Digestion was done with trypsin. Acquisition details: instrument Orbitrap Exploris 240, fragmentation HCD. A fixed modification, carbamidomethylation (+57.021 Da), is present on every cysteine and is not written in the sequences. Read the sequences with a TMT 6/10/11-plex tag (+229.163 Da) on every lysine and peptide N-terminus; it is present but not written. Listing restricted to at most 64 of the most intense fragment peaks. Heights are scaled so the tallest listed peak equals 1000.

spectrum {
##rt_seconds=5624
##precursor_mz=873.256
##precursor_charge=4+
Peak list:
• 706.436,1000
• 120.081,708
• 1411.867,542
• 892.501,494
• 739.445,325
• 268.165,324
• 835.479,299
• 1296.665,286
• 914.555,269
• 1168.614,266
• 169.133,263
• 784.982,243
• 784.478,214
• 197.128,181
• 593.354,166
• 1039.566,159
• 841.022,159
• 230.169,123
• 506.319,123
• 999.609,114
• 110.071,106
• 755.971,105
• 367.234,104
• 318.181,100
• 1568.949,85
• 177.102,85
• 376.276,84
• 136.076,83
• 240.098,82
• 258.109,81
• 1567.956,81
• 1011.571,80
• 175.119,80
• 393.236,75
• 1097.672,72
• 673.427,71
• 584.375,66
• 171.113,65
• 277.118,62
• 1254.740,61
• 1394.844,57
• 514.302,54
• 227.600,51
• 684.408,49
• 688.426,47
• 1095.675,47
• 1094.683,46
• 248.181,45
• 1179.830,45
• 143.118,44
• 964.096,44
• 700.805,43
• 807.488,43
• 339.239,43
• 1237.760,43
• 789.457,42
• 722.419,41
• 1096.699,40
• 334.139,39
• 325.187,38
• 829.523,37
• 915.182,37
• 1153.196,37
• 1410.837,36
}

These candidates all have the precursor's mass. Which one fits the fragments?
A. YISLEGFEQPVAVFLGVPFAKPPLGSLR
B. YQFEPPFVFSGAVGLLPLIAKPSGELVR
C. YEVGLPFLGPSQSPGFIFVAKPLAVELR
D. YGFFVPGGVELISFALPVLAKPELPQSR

Select A (YISLEGFEQPVAVFLGVPFAKPPLGSLR). Per candidate, the matched b and y ions number 22 for A, 5 for B, 2 for C and 4 for D.

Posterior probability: 0.99
Labelled peaks: 120.081 -> imm F, 136.076 -> imm Y, 143.118 -> internal VA-CO, 169.133 -> internal PV-CO, 171.113 -> internal VA, 175.119 -> y1, 197.128 -> internal PV, 230.169 -> intact tag, 240.098 -> internal EQ-H2O, 258.109 -> internal EQ, 268.165 -> internal PVA, 277.118 -> internal FE, 318.181 -> internal AVF, 325.187 -> internal QPV, 334.139 -> internal EGF, 367.234 -> internal PVAV, 393.236 -> b1, 506.319 -> b2, 514.302 -> internal PVAVF, 584.375 -> y9 2+, 593.354 -> b3, 673.427 -> internal PFAK, 688.426 -> b4-H2O, 706.436 -> b4, 722.419 -> y7-NH3, 739.445 -> y7, 755.971 -> y12 2+, 784.478 -> y13 2+, 784.982 -> y13 2+ M+1, 807.488 -> a5, 835.479 -> b5, 841.022 -> y14 2+, 892.501 -> b6, 914.555 -> y15 2+, 964.096 -> y16 2+, 999.609 -> y17 2+, 1011.571 -> a7, 1039.566 -> b7, 1096.699 -> y8, 1097.672 -> y19 2+, 1153.196 -> y20-NH3 2+, 1168.614 -> b8, 1296.665 -> b9, 1394.844 -> y11-NH3, 1411.867 -> y11, 1567.956 -> y13, 1568.949 -> y13 M+1